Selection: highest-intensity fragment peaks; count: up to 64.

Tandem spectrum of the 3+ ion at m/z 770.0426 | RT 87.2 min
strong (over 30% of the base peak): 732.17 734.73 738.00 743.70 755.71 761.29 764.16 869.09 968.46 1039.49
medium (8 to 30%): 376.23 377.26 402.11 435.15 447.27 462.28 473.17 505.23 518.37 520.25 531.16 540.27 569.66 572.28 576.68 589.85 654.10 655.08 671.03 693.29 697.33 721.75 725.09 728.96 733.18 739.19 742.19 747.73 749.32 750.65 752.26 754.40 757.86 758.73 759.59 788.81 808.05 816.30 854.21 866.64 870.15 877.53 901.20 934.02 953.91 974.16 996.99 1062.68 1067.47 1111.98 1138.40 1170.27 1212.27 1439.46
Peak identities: y4 (402.11) | y5 (473.17) | y6 (572.28) | y7 (732.17) | y8(2+) (435.15) | y9 (968.46) | y10 (1039.49) | y10(2+) (520.25) | y11 (1138.40) | y11(2+) (569.66) | y13(2+) (693.29) | y14(2+) (721.75) | b1 (377.26) | b2 (540.27) | b3 (654.10) | b8 (1170.27) | b10(2+) (671.03) | b12(2+) (788.81) | b13(2+) (869.09) | b15(2+) (953.91) | b18(2+) (1067.47) | y15-H2O(2+) (761.29) | b4-NH3 (752.26) | precursor-H2O(3+) (764.16) | b3 13C (655.08) | y7 13C (733.18)
Peptide call: [TMT6plex]-FYNDPGSC[Carbamidomethyl]VAVHC[Carbamidomethyl]VAGLGR
Certainty: high, 99%
Other possibilities: -
Precursor mass error: -1.4 ppm
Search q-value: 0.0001
Protein match: Protein tyrosine phosphatase type IVA 3 (Ptp4a3, Q9D658)
Position in protein: 92-110
Organism: Mus musculus
Neutral mass: 2307.106 Da
Order taken from the database: D4-P5, S7-C8, G16-G18

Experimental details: The sample was taken from Mus musculus. The peptides come from proteins digested with trypsin. The technique used to fragment the peptides was CID. Fragment m/z values are accurate only to about 0.5.